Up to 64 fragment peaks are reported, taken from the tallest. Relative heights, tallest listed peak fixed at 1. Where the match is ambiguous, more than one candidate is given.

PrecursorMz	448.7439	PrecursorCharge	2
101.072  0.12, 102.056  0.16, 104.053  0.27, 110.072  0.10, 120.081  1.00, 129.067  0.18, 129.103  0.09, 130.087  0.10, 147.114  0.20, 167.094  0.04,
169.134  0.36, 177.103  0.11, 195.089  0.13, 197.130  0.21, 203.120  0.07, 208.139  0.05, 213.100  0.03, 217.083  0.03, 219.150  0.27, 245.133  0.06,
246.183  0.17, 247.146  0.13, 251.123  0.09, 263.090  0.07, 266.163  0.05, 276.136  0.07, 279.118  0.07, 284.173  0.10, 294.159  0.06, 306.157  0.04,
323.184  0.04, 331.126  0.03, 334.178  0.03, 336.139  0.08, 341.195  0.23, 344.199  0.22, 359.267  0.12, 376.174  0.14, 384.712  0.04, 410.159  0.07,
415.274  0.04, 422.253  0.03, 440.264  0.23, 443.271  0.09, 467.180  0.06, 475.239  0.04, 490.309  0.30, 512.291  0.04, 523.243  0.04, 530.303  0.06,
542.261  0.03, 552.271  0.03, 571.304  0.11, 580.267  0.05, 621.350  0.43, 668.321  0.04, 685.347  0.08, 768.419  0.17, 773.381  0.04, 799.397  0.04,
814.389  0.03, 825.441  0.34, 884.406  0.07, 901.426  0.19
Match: AGFMMLVK, very high, 99%
Mods: none | Molecular formula: C41H69N9O9S2 | Calculated monoisotopic mass: 895.4660 Da | Mass error: +8.1 ppm | Cleavages seen: 7 of 7 | Measured neutral mass: 895.473 Da
Fragment assignments:
101.072  0.12 a2, 102.056  0.16 n/a, 104.053  0.27 imm. M, 110.072  0.10 n/a, 120.081  1.00 imm. F, 129.067  0.18 b2, 129.103  0.09 y1-H2O, 130.087  0.10 y1-NH3, 147.114  0.20 y1, 167.094  0.04 n/a,
169.134  0.36 n/a, 177.103  0.11 n/a, 195.089  0.13 n/a, 197.130  0.21 n/a, 203.120  0.07 n/a, 208.139  0.05 n/a, 213.100  0.03 n/a, 217.083  0.03 n/a, 219.150  0.27 n/a, 245.133  0.06 int(ML),
246.183  0.17 y2, 247.146  0.13 n/a, 251.123  0.09 int(FM-CO), 263.090  0.07 int(MM), 266.163  0.05 n/a, 276.136  0.07 b3, 279.118  0.07 int(FM), 284.173  0.10 n/a, 294.159  0.06 n/a, 306.157  0.04 n/a,
323.184  0.04 n/a, 331.126  0.03 n/a, 334.178  0.03 n/a, 336.139  0.08 int(GFM), 341.195  0.23 n/a, 344.199  0.22 int(MLV), 359.267  0.12 y3, 376.174  0.14 int(MML), 384.712  0.04 y6 2+, 410.159  0.07 int(FMM),
415.274  0.04 n/a, 422.253  0.03 n/a, 440.264  0.23 n/a, 443.271  0.09 n/a, 467.180  0.06 int(GFMM), 475.239  0.04 n/a, 490.309  0.30 y4, 512.291  0.04 n/a, 523.243  0.04 int(FMML), 530.303  0.06 n/a,
542.261  0.03 n/a, 552.271  0.03 n/a, 571.304  0.11 n/a, 580.267  0.05 n/a, 621.350  0.43 y5, 668.321  0.04 n/a, 685.347  0.08 n/a, 768.419  0.17 y6, 773.381  0.04 n/a, 799.397  0.04 n/a,
814.389  0.03 n/a, 825.441  0.34 y7, 884.406  0.07 n/a, 901.426  0.19 n/a

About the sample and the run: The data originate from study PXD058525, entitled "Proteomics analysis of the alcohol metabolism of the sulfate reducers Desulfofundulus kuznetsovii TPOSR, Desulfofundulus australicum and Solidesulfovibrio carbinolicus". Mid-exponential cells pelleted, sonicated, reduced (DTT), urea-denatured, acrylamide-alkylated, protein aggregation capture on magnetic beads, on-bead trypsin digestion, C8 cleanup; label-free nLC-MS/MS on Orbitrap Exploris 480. Experimental condition: material: cells; genotype: wild type; treatment: electron donor: methanol; dose: 20 mM; medium: sulfate basal medium with cobalt and vitamin B12; time: mid-exponential phase. Digest: trypsin. Acquired on Orbitrap Exploris 480 with HCD.